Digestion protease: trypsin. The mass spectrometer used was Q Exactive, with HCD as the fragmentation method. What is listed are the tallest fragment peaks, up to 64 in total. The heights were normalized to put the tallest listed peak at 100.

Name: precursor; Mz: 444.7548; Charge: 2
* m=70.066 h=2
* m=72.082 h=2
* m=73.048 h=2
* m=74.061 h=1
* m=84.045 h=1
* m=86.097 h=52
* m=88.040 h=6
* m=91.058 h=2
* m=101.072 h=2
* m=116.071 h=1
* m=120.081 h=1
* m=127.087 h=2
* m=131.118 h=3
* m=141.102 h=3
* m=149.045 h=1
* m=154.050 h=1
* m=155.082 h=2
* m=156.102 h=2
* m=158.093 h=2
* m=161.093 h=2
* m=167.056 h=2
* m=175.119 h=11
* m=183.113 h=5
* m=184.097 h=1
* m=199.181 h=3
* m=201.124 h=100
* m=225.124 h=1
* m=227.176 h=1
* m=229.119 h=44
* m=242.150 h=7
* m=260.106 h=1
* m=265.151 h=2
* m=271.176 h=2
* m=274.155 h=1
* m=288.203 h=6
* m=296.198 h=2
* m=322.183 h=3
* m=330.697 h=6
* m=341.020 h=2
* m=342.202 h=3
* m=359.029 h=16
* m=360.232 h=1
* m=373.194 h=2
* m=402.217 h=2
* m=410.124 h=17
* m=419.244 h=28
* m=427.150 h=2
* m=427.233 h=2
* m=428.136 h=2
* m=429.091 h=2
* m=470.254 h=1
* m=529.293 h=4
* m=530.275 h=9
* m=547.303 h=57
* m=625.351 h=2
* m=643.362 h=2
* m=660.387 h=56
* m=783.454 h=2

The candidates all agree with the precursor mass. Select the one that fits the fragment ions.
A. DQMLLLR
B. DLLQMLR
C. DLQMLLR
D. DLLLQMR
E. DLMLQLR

Answer B: DLLQMLR. Matched b and y ions by option: 2 for A, 9 for B, 5 for C, 7 for D and 5 for E.

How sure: 0.99
Assignments: 84.05 Q-NH3 immonium, 86.10 L/I immonium, 88.04 a1, 101.07 Q immonium, 158.09 y1-NH3, 175.12 y1, 199.18 internal LL-CO, 201.12 a2, 227.18 internal LL, 229.12 b2, 242.15 internal LQ, 260.11 internal QM, 271.18 y2-NH3, 274.16 y4++, 288.20 y2, 322.18 y5-NH3++, 330.70 y5++, 342.20 b3, 373.19 internal LQM, 402.22 y3-NH3, 419.24 y3, 529.29 y4-H2O, 530.28 y4-NH3, 547.30 y4, 643.36 y5-NH3, 660.39 y5